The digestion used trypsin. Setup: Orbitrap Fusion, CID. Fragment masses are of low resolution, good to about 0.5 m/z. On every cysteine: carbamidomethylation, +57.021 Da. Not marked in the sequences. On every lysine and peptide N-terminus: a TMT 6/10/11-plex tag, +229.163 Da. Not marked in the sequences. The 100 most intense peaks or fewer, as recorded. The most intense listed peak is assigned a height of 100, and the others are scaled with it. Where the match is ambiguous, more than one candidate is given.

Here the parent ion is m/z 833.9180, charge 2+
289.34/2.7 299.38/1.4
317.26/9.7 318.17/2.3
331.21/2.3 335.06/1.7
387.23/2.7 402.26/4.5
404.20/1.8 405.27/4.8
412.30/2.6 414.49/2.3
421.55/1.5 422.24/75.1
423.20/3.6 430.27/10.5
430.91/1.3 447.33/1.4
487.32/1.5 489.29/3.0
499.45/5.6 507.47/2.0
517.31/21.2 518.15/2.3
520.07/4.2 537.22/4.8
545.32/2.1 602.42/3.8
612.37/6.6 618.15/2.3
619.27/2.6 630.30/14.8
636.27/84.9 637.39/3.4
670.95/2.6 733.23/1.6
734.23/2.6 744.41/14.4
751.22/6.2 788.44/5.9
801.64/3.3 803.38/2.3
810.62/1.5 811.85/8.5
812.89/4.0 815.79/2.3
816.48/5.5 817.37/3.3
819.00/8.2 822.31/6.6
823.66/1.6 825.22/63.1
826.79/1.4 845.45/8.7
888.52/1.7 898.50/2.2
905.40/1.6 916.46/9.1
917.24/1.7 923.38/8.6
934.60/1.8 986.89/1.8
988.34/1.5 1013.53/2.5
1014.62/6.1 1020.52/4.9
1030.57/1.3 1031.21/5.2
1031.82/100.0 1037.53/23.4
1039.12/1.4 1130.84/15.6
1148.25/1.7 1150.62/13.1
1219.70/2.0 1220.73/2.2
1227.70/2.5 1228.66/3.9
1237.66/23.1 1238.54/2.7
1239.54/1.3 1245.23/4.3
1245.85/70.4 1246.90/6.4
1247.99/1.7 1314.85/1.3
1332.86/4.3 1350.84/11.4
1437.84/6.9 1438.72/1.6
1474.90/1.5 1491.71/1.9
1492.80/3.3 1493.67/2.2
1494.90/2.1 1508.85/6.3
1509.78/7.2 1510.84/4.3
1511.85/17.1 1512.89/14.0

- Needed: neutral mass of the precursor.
  1665.821 Da [(m/z − 1.00728) × 2].

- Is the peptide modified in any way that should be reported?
  No.

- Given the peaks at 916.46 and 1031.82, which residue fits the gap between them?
  The gap amounts to 115.36; the matching residue is aspartate (D) at residue mass 115.03.

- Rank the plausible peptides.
  - SLSINTADVDSCR, almost certain, 99%

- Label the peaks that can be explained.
  422.24 y(3); 537.22 y(4); 636.27 y(5); 751.22 y(6); 822.31 y(7); 923.38 y(8); 1037.53 y(9); 1150.62 y(10); 1237.66 y(11); 1350.84 y(12); 317.26 b(1); 430.27 b(2); 517.31 b(3); 630.30 b(4); 744.41 b(5); 845.45 b(6); 916.46 b(7); 1031.82 b(8); 1130.84 b(9); 1245.85 b(10); 1492.80 b(12); 405.27 y(3)-17; 1020.52 y(9)-17; 1219.70 y(11)-18; 412.30 b(2)-18; 499.45 b(3)-18; 612.37 b(4)-18; 898.50 b(7)-18; 1013.53 b(8)-18; 1014.62 b(8)-17; 1227.70 b(10)-18; 1228.66 b(10)-17; 289.34 a(1); 402.26 a(2); 489.29 a(3); 602.42 a(4); 825.22 precursor-18^2; 423.20 y(3) isotope; 518.15 b(3) isotope; 637.39 y(5) isotope; 1238.54 y(11) isotope; 1246.90 b(10) isotope; 1493.67 b(12) isotope

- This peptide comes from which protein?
  HECT E3 ubiquitin ligase (PAPYR_11101, A0ABQ8U8Q8), residues 1966 to 1978.

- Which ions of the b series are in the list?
  b1, b2, b3, b4, b5, b6, b7, b8, b9, b10 and b12.